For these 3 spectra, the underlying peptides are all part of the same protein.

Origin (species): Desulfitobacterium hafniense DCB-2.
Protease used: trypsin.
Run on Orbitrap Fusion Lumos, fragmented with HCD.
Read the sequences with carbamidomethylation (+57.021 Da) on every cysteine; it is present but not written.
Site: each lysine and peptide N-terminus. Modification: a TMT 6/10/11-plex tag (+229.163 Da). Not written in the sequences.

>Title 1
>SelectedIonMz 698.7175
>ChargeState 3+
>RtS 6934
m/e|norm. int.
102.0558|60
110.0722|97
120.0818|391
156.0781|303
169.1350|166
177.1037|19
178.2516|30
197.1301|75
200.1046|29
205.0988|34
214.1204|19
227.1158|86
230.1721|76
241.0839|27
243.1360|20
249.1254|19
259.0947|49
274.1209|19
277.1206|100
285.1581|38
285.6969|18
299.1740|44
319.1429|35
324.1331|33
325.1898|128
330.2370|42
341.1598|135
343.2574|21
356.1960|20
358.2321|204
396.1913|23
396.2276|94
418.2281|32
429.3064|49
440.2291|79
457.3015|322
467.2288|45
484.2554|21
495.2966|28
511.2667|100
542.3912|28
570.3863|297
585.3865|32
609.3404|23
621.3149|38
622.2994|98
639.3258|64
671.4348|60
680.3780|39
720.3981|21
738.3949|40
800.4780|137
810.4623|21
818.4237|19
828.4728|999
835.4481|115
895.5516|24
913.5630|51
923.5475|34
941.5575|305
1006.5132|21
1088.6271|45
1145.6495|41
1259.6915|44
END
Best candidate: QVLEEIFGNPVQAVNAH
Chance of being right: 0.99
Matched peaks: 156.0781: y1 | 227.1158: y2 | 341.1598: y3 | 440.2291: y4 | 511.2667: y5 | 639.3258: y6 | 738.3949: y7 | 835.4481: y8 | 418.2281: y8^2 | 1006.5132: y10 | 358.2321: b1 | 457.3015: b2 | 570.3863: b3 | 828.4728: b5 | 941.5575: b6 | 1088.6271: b7 | 1145.6495: b8 | 1259.6915: b9 | 324.1331: y3-NH3 | 622.2994: y6-NH3 | 818.4237: y8-NH3 | 810.4623: b5-H2O | 923.5475: b6-H2O | 330.2370: a1 | 429.3064: a2 | 542.3912: a3 | 800.4780: a5 | 913.5630: a6 | 169.1350: internal PV-CO | 177.1037: internal FG-CO | 197.1301: internal PV | 200.1046: internal QA | 205.0988: internal FG | 214.1204: internal VN | 241.0839: internal EE-H2O | 243.1360: internal LE | 259.0947: internal EE | 285.1581: internal AVN | 299.1740: internal VQA | 319.1429: internal FGN | 325.1898: internal PVQ | 356.1960: internal AVNA | 396.2276: internal PVQA | 495.2966: internal PVQAV | 609.3404: internal PVQAVN | 102.0558: imm E | 110.0722: imm H | 120.0818: imm F | 230.1721: cleaved tag

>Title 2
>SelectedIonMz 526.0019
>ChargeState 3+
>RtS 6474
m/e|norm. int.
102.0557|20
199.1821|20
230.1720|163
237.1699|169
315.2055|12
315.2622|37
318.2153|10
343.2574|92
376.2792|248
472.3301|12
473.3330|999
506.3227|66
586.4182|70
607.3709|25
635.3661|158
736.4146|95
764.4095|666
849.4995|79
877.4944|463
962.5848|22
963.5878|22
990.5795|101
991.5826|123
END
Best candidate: IYEELIIPK
Chance of being right: 0.99
Matched peaks: 376.2792: y1 | 473.3330: y2 | 237.1699: y2^2 | 586.4182: y3 | 343.2574: b1 | 506.3227: b2 | 635.3661: b3 | 764.4095: b4 | 877.4944: b5 | 990.5795: b6 | 315.2622: a1 | 607.3709: a3 | 736.4146: a4 | 849.4995: a5 | 962.5848: a6 | 102.0557: imm E | 230.1720: cleaved tag | 963.5878: a6 13C | 991.5826: b6 13C

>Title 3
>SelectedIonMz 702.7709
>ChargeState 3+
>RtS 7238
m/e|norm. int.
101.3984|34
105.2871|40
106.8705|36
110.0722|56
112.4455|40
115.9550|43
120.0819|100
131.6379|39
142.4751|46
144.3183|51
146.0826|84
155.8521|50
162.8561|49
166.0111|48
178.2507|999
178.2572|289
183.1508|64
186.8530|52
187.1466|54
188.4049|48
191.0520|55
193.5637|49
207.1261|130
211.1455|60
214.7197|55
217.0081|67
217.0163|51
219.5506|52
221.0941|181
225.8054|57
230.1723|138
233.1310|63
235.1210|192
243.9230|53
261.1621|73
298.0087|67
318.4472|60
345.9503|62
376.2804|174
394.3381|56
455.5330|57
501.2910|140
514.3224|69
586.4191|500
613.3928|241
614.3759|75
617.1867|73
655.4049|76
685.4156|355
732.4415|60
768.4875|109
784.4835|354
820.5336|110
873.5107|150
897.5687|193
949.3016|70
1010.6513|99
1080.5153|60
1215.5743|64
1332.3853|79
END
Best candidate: GVDLAVLLFEPHPLK
Chance of being right: 0.99
Matched peaks: 376.2804: y1 | 586.4191: y3 | 820.5336: y5 | 501.2910: b3 | 614.3759: b4 | 685.4156: b5 | 784.4835: b6 | 897.5687: b7 | 1010.6513: b8 | 110.0722: imm H | 120.0819: imm F | 230.1723: cleaved tag

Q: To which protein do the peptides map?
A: Riboflavin biosynthesis protein (Dhaf_3672, B8FR02).

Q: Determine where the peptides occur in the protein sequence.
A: GVDLAVLLFEPHPLK (44-58), IYEELIIPK (210-218), QVLEEIFGNPVQAVNAH (302-318).

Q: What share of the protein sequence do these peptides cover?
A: That is 41 of 318 residues, so 13%.